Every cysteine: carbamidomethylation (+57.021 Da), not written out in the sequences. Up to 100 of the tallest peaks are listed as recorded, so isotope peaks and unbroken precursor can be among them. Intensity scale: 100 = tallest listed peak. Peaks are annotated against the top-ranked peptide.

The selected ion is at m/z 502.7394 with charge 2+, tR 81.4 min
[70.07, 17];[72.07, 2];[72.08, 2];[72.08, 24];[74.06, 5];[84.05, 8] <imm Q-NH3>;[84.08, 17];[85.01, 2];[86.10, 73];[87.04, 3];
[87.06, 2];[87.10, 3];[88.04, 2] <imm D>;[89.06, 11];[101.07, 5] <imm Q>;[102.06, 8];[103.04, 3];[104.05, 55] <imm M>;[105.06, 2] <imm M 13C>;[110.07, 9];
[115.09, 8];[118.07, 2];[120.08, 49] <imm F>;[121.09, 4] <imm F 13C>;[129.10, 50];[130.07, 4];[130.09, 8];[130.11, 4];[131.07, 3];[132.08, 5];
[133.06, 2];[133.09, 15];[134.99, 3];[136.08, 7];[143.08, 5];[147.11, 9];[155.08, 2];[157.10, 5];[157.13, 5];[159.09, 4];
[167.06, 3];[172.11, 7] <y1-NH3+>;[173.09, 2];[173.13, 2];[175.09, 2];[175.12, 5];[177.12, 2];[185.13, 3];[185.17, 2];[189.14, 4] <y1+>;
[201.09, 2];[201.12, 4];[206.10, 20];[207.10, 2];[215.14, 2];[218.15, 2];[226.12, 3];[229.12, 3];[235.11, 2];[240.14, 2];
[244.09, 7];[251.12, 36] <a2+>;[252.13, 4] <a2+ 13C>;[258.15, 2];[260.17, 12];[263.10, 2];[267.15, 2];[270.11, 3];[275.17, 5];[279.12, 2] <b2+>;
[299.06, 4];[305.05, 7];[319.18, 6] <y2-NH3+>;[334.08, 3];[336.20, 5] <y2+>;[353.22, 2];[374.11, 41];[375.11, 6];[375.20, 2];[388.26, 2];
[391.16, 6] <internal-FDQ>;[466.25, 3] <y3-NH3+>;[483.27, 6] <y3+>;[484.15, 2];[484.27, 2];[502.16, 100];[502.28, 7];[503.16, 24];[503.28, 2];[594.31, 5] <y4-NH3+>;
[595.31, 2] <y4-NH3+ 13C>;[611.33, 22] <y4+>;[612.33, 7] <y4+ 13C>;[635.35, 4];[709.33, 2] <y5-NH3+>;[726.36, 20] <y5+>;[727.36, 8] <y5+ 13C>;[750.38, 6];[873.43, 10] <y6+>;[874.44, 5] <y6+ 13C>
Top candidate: MFDQFFR(me)
How sure: fairly high
Calculated monoisotopic mass: 1003.4586 Da | Precursor error: +5.6 ppm | Cleavages seen: 6 of 6 | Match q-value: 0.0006 | Observed mass: 1003.464 Da

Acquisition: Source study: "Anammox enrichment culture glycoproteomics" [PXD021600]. The study's record names Candidatus Kuenenia stuttgartensis and Candidatus Brocadia sapporoensis. Conditions of this sample: material: enrichment culture biomass. Cleavage enzyme: trypsin. How were the spectra acquired? On Q Exactive, using HCD.